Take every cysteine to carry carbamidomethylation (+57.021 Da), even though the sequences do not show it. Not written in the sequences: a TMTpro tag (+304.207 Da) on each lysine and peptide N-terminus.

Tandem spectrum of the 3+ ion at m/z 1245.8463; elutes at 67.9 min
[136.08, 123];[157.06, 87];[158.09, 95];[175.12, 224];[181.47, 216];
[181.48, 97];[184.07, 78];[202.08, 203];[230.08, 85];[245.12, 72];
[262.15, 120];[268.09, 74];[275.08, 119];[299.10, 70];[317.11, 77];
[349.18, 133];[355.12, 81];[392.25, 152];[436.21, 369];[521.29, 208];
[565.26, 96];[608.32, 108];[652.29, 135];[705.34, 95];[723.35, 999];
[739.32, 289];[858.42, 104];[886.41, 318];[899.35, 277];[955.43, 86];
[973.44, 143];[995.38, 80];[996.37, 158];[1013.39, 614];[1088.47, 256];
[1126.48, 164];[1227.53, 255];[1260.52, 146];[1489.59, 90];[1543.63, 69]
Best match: SESDYSDGDNDSINSTSNSNDTINCSSESSSR, secure, 99%
Modifications: only the fixed ones; Monoisotopic mass: 3734.5166 Da; Intensity explained: 92%; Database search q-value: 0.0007; Precursor neutral mass: 3734.517 Da; Order not shown by the fragments: G8-D9, N10-D11, S12-N18, S19-D21
Assigned peaks:
175.12	y1
262.15	y2
349.18	y3
436.21	y4
565.26	y5
652.29	y6
739.32	y7
899.35	y8
1013.39	y9
1126.48	y10
1227.53	y11
1543.63	y14
392.25	b1
521.29	b2
608.32	b3
723.35	b4
886.41	b5
973.44	b6
1088.47	b7
1260.52	b9
1489.59	b11
158.09	y1-NH3
245.12	y2-NH3
995.38	y9-H2O
996.37	y9-NH3
705.34	b4-H2O
955.43	b6-H2O
858.42	a5
184.07	internal-NS-H2O
202.08	internal-NS
230.08	internal-DN
275.08	internal-NC
299.10	internal-NDS-H2O
317.11	internal-NDS
136.08	imm Y

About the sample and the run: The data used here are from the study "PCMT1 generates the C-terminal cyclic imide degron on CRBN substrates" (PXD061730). The study covers Homo sapiens and Mus musculus. Sample conditions: run type: fraction series; material: hippocampus; tmt channels: wild type and Crbn knockout mice (4 each); fraction: 14. Enzyme: trypsin. Peptides were fragmented with HCD and the spectra were recorded on Orbitrap Eclipse.